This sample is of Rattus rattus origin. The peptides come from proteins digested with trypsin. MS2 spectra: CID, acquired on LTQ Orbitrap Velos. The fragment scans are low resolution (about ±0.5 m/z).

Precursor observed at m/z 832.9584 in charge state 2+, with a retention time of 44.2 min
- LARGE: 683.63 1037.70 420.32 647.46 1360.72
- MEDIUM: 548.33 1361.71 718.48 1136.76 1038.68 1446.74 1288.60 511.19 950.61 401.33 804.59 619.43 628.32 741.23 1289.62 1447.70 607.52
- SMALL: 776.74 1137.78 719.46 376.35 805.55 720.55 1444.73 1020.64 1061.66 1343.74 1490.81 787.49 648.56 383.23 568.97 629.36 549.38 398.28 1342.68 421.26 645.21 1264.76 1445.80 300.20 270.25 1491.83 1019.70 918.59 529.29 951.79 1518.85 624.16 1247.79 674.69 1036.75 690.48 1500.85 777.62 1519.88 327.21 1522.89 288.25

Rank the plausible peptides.
[Acetyl]-AADTQVSETLK[iTRAQ8plex]R
Posterior probability: 99%

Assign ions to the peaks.
300.20 b3 | 383.23 b4-H2O | 401.33 b4 | 511.19 b5-H2O | 529.29 b5 | 568.97 y7(2+) | 607.52 y2 | 624.16 y8-H2O(2+) | 628.32 b6 | 674.69 y9-H2O(2+) | 683.63 y9(2+) | 720.55 y3 | 741.23 y10(2+) | 776.74 y11(2+) | 804.59 y4-NH3 | 805.55 y4-NH3+i | 950.61 y5 | 951.79 y5+i | 1019.70 y6-H2O | 1020.64 y6-NH3 | 1037.70 y6 | 1038.68 y6+i | 1136.76 y7 | 1137.78 y7+i | 1247.79 y8-NH3 | 1264.76 y8 | 1490.81 b11 | 1491.83 b11+i

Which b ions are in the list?
b3, b4, b5, b6 and b11.

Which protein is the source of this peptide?
Stalled ribosome sensor GCN1 (Gcn1, F1LRI5, Rattus norvegicus), residues 2 to 13.

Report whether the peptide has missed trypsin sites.
The chain stayed uncut after K11, which makes 1.

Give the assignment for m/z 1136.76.
m/z 1136.76 is y7: the last 7 residues (VSETLKR), charge 1+.